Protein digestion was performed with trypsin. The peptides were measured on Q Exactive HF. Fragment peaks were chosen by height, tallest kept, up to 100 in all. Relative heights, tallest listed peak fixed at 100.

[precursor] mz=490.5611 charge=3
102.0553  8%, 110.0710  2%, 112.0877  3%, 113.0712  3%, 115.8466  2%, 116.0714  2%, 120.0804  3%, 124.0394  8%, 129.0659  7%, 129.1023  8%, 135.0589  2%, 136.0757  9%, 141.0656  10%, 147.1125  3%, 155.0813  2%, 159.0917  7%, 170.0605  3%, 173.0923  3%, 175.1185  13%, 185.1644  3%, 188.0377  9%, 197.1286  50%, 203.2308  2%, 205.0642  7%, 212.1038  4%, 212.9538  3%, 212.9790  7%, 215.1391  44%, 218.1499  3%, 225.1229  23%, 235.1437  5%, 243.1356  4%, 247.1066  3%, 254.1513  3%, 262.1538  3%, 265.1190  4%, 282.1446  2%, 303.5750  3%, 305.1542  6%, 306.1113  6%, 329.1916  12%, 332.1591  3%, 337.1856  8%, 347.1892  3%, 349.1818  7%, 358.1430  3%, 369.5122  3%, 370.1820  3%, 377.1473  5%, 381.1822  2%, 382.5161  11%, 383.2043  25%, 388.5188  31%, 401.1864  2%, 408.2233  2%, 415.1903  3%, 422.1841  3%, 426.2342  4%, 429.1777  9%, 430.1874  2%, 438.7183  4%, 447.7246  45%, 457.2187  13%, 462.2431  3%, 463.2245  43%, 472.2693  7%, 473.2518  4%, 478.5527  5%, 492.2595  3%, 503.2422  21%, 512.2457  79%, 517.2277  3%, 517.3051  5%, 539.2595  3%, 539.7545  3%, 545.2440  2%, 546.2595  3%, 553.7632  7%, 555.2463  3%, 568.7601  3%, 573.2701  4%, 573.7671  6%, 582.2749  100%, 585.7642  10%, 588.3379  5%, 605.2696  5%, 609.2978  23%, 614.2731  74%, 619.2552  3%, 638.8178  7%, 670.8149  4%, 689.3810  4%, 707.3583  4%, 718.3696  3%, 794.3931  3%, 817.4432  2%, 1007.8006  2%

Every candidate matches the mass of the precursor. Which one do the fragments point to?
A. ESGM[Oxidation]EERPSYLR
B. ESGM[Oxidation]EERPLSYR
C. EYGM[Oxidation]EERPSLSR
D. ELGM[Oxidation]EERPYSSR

Select D (ELGM[Oxidation]EERPYSSR).

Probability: 0.99
Annotated peaks:
mz,ion
102.0553,a1
112.0877,immonium R-NH3
136.0757,immonium Y
175.1185,y1
205.0642,internal GM[Oxidation]
215.1391,a2
225.1229,b2-H2O
243.1356,b2
262.1538,y2
282.1446,b3-H2O
305.1542,y5++
332.1591,y3-NH3
349.1818,y3
383.2043,y6++
415.1903,internal EER
422.1841,b7-H2O++
429.1777,b4-H2O
438.7183,y7-H2O++
447.7246,y7++
503.2422,y8-H2O++
512.2457,y4
553.7632,y9-CH4SO++
582.2749,y10-CH4SO++
585.7642,y9++
605.2696,y10-H2O++
609.2978,y5
614.2731,y10++
638.8178,y11-CH4SO++
670.8149,y11++